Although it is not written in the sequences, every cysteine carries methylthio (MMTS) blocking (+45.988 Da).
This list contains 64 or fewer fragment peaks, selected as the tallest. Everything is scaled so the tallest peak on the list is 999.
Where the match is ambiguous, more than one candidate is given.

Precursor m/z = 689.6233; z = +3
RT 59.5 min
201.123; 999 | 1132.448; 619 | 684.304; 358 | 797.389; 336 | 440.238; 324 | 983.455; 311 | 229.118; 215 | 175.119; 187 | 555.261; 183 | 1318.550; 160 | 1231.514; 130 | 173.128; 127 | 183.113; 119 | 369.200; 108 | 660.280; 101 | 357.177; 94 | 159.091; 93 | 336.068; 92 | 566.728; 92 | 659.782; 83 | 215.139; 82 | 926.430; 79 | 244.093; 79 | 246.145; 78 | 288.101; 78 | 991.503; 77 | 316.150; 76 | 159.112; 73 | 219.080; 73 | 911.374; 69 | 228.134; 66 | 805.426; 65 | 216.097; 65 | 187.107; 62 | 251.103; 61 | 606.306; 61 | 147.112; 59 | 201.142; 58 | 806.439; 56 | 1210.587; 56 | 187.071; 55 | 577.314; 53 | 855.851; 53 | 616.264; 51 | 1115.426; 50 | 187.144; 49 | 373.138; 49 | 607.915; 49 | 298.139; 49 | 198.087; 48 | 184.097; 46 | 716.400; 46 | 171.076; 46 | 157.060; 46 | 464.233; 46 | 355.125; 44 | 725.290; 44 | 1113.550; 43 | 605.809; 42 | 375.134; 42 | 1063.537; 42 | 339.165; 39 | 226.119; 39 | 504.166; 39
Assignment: DLQSSSMSVCGEIEDAGHR - very strong
Mods: only the fixed ones; Precursor mass error: -1.1 ppm; Share of listed intensity explained: 73%; Cleavages seen: 14 of 18; From protein: dihydropyrimidinase (LOC103509550, A0A1S3D1S6); Protein positions: 562-580; Neutral mass: 2065.848 Da; Residues the ladder does not order: D1-L2, G17-H18
Assignments:
ion	m/z
y1 +R	175.119
y3 +GH	369.200
y4 +A	440.238
y5 +D	555.261
y6 +E	684.304
y7 +I	797.389
y8 +E	926.430
y9 +G	983.455
y10 +C	1132.448
y10^2+	566.728
y11 +V	1231.514
y11^2+	616.264
y12 +S	1318.550
y12^2+	659.782
y13^2+ +M	725.290
y16^2+ +SSS	855.851
b2 +DL	229.118
b3 +Q	357.177
y10-NH3	1115.426
y17-NH3^2+	911.374
b3-H2O	339.165
a2	201.123
internal-SV-CO	159.112
internal-GE	187.071
internal-SV	187.107
internal-QS-H2O	198.087
internal-QS	216.097
internal-SM	219.080
internal-DAG	244.093
internal-CGE	336.068
internal-EDAG	373.138
y12^2+ M+1	660.280

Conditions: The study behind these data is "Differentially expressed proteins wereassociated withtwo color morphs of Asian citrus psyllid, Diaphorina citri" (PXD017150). Sampled organism(s): Diaphorina citri. Protein cleavage by trypsin. MS used: Q Exactive.